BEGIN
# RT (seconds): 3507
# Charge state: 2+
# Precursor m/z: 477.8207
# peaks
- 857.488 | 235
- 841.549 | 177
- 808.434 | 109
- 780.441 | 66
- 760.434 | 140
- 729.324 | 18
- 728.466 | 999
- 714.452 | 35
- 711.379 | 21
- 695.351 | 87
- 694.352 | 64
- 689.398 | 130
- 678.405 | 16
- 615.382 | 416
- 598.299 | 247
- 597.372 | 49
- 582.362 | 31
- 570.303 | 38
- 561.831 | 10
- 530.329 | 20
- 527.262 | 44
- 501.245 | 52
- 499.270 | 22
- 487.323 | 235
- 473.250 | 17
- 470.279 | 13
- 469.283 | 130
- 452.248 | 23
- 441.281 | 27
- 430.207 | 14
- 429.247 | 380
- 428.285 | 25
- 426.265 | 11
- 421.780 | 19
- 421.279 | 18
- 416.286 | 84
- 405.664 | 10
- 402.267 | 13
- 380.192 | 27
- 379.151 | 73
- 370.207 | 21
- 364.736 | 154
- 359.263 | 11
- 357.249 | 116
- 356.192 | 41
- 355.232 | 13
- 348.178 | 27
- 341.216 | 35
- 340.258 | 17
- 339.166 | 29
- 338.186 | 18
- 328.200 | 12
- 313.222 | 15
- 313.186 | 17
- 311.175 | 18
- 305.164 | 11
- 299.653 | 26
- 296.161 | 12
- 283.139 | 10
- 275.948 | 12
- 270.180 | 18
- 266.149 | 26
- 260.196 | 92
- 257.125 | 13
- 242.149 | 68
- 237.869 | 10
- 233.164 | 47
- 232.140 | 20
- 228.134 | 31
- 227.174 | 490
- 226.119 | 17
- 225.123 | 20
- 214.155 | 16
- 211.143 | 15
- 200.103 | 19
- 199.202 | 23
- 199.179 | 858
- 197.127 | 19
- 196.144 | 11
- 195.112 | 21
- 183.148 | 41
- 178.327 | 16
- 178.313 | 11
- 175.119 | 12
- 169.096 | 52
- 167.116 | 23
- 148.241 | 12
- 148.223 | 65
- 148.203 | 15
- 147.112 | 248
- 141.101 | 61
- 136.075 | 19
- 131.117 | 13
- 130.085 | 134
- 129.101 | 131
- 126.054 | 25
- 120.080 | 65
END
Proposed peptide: LLIQAGVIK
Probability: 0.99
Modifications: none
Elemental formula: C45H83N11O11
Calculated mass: 953.6274 Da
Precursor error: -0.5 ppm
Share of listed intensity explained: 58%
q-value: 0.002
Neutral mass: 953.627 Da
Residues the ladder does not order: none
Fragment ions:
- y7, 728.466
- a2, 199.179
- b2, 227.174
- y6, 615.382
- y1, 147.112
- y5, 487.323
- y8, 841.549
- y7++, 364.736
- y1-NH3, 130.085
- y1-H2O, 129.101
- y2, 260.196
- y4, 416.286
- internal IQ, 242.149
- internal QAGV, 356.192
- internal AGVI, 341.216
- internal AGV, 228.134
- internal IQAG, 370.207
- internal QA, 200.103
- y8++ isotope, 421.780
- y8++, 421.279
- internal GVI, 270.180
- b3, 340.258
- internal IQA, 313.186
- internal IQ-CO, 214.155
- internal QAG, 257.125
- internal LIQ, 355.232
- y3, 359.263

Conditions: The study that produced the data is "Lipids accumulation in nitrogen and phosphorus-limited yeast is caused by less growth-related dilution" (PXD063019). The study's record names Yarrowia lipolytica and Rhodotorula toruloides. The sample: strain: IFO0880; material: cells; method: label-free data-dependent acquisition, Orbitrap Fusion Lumos. Enzyme: trypsin. MS/MS fragmentation: HCD.